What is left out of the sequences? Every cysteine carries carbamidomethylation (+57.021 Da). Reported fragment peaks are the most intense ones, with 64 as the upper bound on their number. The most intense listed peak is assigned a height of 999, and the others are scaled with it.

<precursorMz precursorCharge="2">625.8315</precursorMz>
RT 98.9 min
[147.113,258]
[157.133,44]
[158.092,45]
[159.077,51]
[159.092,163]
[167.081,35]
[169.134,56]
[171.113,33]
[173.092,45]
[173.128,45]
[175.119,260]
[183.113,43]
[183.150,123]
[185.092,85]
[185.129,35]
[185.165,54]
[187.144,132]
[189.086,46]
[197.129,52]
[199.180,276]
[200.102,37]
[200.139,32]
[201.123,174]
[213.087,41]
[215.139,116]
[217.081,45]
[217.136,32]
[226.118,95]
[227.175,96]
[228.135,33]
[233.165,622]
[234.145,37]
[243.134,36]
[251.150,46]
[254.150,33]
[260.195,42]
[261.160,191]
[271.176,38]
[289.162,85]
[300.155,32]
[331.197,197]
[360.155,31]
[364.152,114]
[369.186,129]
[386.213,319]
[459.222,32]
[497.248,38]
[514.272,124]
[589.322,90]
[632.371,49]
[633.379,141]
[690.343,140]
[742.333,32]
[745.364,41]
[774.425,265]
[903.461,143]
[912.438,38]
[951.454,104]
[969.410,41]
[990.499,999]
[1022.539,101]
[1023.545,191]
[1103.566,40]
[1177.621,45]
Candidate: FISEFLQPNR
ID confidence: 99%
Modified residues: none
Calculated monoisotopic mass: 1249.6455 Da
Share of listed intensity explained: 53%
Bonds covered: 7 of 9
Source protein: 2'-5'-oligoadenylate synthase 3 (OAS3, Q9Y6K5)
Residues: 758-767
Precursor neutral mass: 1249.648 Da
Order not shown by the fragments: F1-I2, F5-L6
Interpreted peaks:
  990.499 y8
  233.165 a2
  386.213 y3
  774.425 y6
  175.119 y1
  261.160 b2
  201.123 internal-IS
  903.461 y7
  369.186 y3-NH3
  514.272 y4
  364.152 internal-SEF
  226.118 internal-QP
  289.162 y2
  189.086 internal-SE-CO
  158.092 y1-NH3
  173.128 internal-IS-CO
  217.081 internal-SE
  183.113 internal-IS-H2O
  497.248 y4-NH3
  459.222 b4-H2O

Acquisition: The analysed material came from Homo sapiens. Conditions of this sample: material: primary meningeal cells; extract: tryptic digest, total proteome. enzyme=trypsin. The data come from Q Exactive HF.